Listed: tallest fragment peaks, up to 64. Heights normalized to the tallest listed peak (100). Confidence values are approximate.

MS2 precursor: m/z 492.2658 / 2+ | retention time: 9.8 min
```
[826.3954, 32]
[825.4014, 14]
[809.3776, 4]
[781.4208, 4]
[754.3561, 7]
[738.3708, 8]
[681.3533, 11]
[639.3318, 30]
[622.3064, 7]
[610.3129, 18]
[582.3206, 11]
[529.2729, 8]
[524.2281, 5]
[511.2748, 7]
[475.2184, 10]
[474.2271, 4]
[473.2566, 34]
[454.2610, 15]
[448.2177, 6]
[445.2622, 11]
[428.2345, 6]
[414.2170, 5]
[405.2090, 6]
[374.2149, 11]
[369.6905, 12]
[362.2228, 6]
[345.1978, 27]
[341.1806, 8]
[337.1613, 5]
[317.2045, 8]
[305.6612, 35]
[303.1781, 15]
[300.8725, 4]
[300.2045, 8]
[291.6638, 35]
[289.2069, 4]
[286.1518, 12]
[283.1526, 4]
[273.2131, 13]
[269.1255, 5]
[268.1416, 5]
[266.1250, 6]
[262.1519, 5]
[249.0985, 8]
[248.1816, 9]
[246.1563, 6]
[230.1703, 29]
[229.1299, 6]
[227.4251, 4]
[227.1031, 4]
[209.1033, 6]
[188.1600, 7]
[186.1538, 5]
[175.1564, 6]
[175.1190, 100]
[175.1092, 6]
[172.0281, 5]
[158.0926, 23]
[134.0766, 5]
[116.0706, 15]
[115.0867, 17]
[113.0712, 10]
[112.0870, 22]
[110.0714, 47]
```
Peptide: (tmt)-DQHAGAR, firm, 99%
Modified residues: a TMT 6/10/11-plex tag on the N-terminus
Formula: C37[13C]4H67N14[15N]O13
Precursor mass error: +2.4 ppm
Backbone bonds with an ion: 6 of 6
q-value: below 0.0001
Protein: Mini-chromosome maintenance complex-binding protein (MCMBP, Q9BTE3)
Position in protein: 183-189
Organism: Homo sapiens
Observed mass: 982.517 Da
Fragment annotation:
```
[826.3954, 32] n/a
[825.4014, 14] n/a
[809.3776, 4] n/a
[781.4208, 4] n/a
[754.3561, 7] n/a
[738.3708, 8] b5
[681.3533, 11] b4
[639.3318, 30] y6
[622.3064, 7] y6-NH3
[610.3129, 18] b3
[582.3206, 11] a3
[529.2729, 8] n/a
[524.2281, 5] n/a
[511.2748, 7] y5
[475.2184, 10] n/a
[474.2271, 4] n/a
[473.2566, 34] b2
[454.2610, 15] n/a
[448.2177, 6] n/a
[445.2622, 11] a2
[428.2345, 6] n/a
[414.2170, 5] n/a
[405.2090, 6] b6++
[374.2149, 11] y4
[369.6905, 12] b5++
[362.2228, 6] n/a
[345.1978, 27] b1
[341.1806, 8] b4++
[337.1613, 5] internal QHA
[317.2045, 8] a1
[305.6612, 35] n/a
[303.1781, 15] y3
[300.8725, 4] n/a
[300.2045, 8] n/a
[291.6638, 35] n/a
[289.2069, 4] n/a
[286.1518, 12] y3-NH3
[283.1526, 4] n/a
[273.2131, 13] n/a
[269.1255, 5] n/a
[268.1416, 5] n/a
[266.1250, 6] internal QH
[262.1519, 5] n/a
[249.0985, 8] n/a
[248.1816, 9] n/a
[246.1563, 6] y2
[230.1703, 29] cleaved tag
[229.1299, 6] y2-NH3
[227.4251, 4] n/a
[227.1031, 4] n/a
[209.1033, 6] internal HA
[188.1600, 7] n/a
[186.1538, 5] n/a
[175.1564, 6] n/a
[175.1190, 100] y1
[175.1092, 6] n/a
[172.0281, 5] n/a
[158.0926, 23] y1-NH3
[134.0766, 5] n/a
[116.0706, 15] n/a
[115.0867, 17] n/a
[113.0712, 10] n/a
[112.0870, 22] immonium R-NH3
[110.0714, 47] immonium H
```

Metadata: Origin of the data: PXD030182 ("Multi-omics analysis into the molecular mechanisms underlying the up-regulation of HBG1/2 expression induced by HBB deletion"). The origin of the sample is Homo sapiens. Recorded for this sample: strain: HUDEP2; material: cells; mixed conditions: wild type and HBB knockout. Digest: trypsin. Spectra from LTQ Orbitrap, fragmentation method HCD.